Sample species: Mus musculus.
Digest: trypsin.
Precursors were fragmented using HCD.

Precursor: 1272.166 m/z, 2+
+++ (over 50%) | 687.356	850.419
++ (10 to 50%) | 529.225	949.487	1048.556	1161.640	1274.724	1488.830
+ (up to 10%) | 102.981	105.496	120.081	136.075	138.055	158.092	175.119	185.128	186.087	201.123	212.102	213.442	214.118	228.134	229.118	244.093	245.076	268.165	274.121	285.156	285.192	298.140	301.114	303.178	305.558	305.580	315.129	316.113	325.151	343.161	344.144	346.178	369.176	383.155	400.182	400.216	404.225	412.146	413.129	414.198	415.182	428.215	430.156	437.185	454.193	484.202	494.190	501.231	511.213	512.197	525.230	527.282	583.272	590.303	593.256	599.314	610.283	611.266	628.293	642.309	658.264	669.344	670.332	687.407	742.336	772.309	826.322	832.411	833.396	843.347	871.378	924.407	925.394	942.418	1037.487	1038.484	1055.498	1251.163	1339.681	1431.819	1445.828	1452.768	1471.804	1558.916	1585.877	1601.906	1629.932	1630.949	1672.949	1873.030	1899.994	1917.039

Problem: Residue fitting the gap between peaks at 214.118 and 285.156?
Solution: Observed 71.038, residue mass 71.037, matched to alanine (A).

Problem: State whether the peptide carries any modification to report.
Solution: Yes. On the peptide: citrullination on R13.

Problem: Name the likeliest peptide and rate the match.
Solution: VNADEVGGEALGR(cit)LLVVYPWTQR
Confidence: strong, 90%

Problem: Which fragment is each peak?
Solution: 175.119 -> y1, 303.178 -> y2, 404.225 -> y3, 590.303 -> y4, 687.356 -> y5, 850.419 -> y6, 949.487 -> y7, 1048.556 -> y8, 1161.640 -> y9, 1274.724 -> y10, 1431.819 -> y11, 1488.830 -> y12, 1601.906 -> y13, 1672.949 -> y14, 214.118 -> b2, 285.156 -> b3, 400.182 -> b4, 529.225 -> b5, 628.293 -> b6, 742.336 -> b8, 871.378 -> b9, 942.418 -> b10, 1055.498 -> b11, 158.092 -> y1-NH3, 669.344 -> y5-H2O, 670.332 -> y5-NH3, 832.411 -> y6-H2O, 833.396 -> y6-NH3, 1471.804 -> y12-NH3, 383.155 -> b4-NH3, 511.213 -> b5-H2O, 512.197 -> b5-NH3, 610.283 -> b6-H2O, 611.266 -> b6-NH3, 924.407 -> b10-H2O, 925.394 -> b10-NH3, 1037.487 -> b11-H2O, 501.231 -> a5, 185.128 -> internal AL, 186.087 -> internal NA, 201.123 -> internal EV-CO, 229.118 -> internal EV, 244.093 -> internal GGE, 245.076 -> internal DE, 301.114 -> internal NAD, 315.129 -> internal GGEA, 316.113 -> internal ADE, 343.161 -> internal EVGG, 344.144 -> internal DEV, 415.182 -> internal ADEV, 430.156 -> internal NADE, 136.075 -> imm(Y)

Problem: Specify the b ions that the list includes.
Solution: b2, b3, b4, b5, b6, b8, b9, b10 and b11.

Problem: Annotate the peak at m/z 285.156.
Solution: The peak at m/z 285.156 is assigned to b3, which represents the first 3 residues (VNA), charge 1+.